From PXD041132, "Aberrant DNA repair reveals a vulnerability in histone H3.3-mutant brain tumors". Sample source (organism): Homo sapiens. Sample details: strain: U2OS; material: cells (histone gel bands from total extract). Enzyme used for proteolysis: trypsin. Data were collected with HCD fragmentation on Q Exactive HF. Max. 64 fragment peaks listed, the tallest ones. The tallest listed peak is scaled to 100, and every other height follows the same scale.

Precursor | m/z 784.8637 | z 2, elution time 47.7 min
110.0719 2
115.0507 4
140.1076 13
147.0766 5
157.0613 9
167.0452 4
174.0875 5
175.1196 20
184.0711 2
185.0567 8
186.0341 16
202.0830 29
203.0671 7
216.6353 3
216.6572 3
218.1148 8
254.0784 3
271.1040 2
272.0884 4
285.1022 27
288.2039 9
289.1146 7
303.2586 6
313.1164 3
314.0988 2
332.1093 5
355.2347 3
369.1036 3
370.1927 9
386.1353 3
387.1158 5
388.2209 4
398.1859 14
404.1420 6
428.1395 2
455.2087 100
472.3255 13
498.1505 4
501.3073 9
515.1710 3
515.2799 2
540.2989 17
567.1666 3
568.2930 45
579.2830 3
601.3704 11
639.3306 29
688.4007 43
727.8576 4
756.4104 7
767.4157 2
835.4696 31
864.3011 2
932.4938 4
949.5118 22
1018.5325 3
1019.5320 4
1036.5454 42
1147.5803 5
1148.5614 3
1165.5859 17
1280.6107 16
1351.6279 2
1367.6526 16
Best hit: SNSDESNFSEK(+56.03)LR
Confidence: fairly confident, 90%
Lower-ranked matches: none close
Elemental formula: C64H101N19O27
Calculated mass: 1567.7114 Da
Error: +0.9 ppm
Matched intensity: 48%
Backbone bonds with an ion: 11 of 12
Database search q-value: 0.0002
Species: Homo sapiens
Peak labels:
110.0719 2 unknown
115.0507 4 unknown
140.1076 13 unknown
147.0766 5 unknown
157.0613 9 unknown
167.0452 4 unknown
174.0875 5 a(2)
175.1196 20 y(1)
184.0711 2 b(2)-H2O
185.0567 8 b(2)-NH3
186.0341 16 unknown
202.0830 29 b(2)
203.0671 7 internal SD
216.6353 3 unknown
216.6572 3 unknown
218.1148 8 unknown
254.0784 3 unknown
271.1040 2 b(3)-H2O
272.0884 4 b(3)-NH3
285.1022 27 unknown
288.2039 9 y(2)
289.1146 7 b(3)
303.2586 6 unknown
313.1164 3 unknown
314.0988 2 internal SDE-H2O
332.1093 5 internal SDE
355.2347 3 unknown
369.1036 3 unknown
370.1927 9 unknown
386.1353 3 b(4)-H2O
387.1158 5 b(4)-NH3
388.2209 4 unknown
398.1859 14 unknown
404.1420 6 b(4)
428.1395 2 unknown
455.2087 100 unknown
472.3255 13 y(3)
498.1505 4 unknown
501.3073 9 unknown
515.1710 3 b(5)-H2O
515.2799 2 unknown
540.2989 17 unknown
567.1666 3 unknown
568.2930 45 unknown
579.2830 3 unknown
601.3704 11 y(4)
639.3306 29 unknown
688.4007 43 y(5)
727.8576 4 unknown
756.4104 7 unknown
767.4157 2 unknown
835.4696 31 y(6)
864.3011 2 b(8)-NH3
932.4938 4 y(7)-NH3
949.5118 22 y(7)
1018.5325 3 y(8)-H2O
1019.5320 4 unknown
1036.5454 42 y(8)
1147.5803 5 y(9)-H2O
1148.5614 3 y(9)-NH3
1165.5859 17 y(9)
1280.6107 16 y(10)
1351.6279 2 unknown
1367.6526 16 y(11)